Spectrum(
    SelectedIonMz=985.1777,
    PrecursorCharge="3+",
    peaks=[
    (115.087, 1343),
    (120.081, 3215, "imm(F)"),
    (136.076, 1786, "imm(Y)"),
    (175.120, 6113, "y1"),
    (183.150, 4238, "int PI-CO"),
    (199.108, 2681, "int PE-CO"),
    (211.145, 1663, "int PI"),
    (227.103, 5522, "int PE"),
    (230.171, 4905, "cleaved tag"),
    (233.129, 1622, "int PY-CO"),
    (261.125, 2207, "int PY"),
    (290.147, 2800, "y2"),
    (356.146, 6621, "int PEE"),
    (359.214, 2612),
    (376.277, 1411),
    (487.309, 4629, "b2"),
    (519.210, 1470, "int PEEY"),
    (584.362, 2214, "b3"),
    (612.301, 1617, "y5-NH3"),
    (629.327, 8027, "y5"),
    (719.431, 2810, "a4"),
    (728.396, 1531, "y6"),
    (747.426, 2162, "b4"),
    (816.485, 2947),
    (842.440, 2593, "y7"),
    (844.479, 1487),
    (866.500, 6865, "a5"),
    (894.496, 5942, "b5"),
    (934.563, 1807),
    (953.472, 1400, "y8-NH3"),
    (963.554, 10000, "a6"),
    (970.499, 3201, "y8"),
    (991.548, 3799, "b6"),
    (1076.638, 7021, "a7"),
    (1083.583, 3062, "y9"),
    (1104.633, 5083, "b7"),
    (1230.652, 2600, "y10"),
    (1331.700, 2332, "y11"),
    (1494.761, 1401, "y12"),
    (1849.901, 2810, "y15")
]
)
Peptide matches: {"EK(+229.16)PYFPIPEEYTFIQNVPLEDR": 0.98}
Calculated monoisotopic mass: 2952.5112 Da
Explained intensity: 92%
Source protein: Heterogeneous nuclear ribonucleoprotein U (HNRNPU, Q00839)
Species: Homo sapiens

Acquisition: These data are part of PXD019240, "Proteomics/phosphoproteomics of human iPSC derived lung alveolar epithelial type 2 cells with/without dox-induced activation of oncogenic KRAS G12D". The material is from Homo sapiens. Protease for the digest: trypsin. Which instrument? Q Exactive HF-X. Fragment m/z values are singly charged equivalents where a charge could be assigned, and as recorded otherwise.